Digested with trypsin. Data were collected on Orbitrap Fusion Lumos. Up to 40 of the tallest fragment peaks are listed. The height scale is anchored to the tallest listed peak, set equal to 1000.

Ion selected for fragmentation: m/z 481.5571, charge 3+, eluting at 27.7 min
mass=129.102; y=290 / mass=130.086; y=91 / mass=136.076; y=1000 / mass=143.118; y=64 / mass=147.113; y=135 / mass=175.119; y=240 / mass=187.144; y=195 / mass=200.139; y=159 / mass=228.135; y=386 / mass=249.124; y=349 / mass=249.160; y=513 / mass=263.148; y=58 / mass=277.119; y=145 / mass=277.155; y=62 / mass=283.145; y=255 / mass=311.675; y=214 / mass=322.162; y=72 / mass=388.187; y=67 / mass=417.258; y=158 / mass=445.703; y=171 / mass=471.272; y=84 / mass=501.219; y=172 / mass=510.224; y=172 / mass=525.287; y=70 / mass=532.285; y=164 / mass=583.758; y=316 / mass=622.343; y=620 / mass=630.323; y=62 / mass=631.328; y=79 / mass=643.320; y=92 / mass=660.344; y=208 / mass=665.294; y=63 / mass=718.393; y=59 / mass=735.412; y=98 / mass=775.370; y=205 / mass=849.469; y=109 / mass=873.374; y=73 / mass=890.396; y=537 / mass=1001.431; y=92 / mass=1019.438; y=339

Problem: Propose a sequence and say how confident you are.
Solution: LYFEDDQDNKR - 99%

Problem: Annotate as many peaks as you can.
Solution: 136.076 Y immonium | 175.119 y1+ | 249.124 int. FE-CO | 249.160 a2+ | 277.119 int. FE | 277.155 b2+ | 322.162 y5-NH3++ | 388.187 y6++ | 417.258 y3+ | 445.703 y7++ | 501.219 y8-H2O++ | 510.224 y8++ | 532.285 y4+ | 583.758 y9++ | 643.320 y5-NH3+ | 660.344 y5+ | 665.294 y10++ | 775.370 y6+ | 873.374 y7-NH3+ | 890.396 y7+ | 1001.431 y8-H2O+ | 1019.438 y8+